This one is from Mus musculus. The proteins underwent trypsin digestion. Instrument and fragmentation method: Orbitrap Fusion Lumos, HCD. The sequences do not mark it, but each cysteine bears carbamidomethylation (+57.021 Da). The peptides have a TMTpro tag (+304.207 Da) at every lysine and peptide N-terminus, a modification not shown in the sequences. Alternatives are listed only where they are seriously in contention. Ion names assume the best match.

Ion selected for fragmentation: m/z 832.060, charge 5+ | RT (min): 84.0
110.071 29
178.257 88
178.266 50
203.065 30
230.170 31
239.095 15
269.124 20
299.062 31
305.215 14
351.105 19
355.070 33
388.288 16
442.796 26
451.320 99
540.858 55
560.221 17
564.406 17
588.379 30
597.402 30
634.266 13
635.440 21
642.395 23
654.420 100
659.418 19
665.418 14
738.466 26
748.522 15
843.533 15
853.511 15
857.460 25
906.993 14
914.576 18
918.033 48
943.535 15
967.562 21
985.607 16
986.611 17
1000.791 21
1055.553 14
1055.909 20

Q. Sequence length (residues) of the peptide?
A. It contains 26 residues.

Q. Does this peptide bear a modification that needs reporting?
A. No, nothing to report.

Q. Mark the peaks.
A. 110.071 (Imm-H) | 305.215 (cleaved tag) | 442.796 (b2^2) | 451.320 (y1) | 540.858 (b4^2) | 597.402 (b5^2) | 642.395 (y6^2) | 654.420 (b6^2) | 665.418 (y3) | 738.466 (b8^2) | 853.511 (b10^2) | 857.460 (y10^2) | 906.993 (y11^2) | 918.033 (b11^2) | 967.562 (b12^2)

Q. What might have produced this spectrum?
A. KFPVLNPATEEVICHVEEGDKADVDK
Confidence: 99%

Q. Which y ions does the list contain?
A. y1, y3, y6, y10 and y11.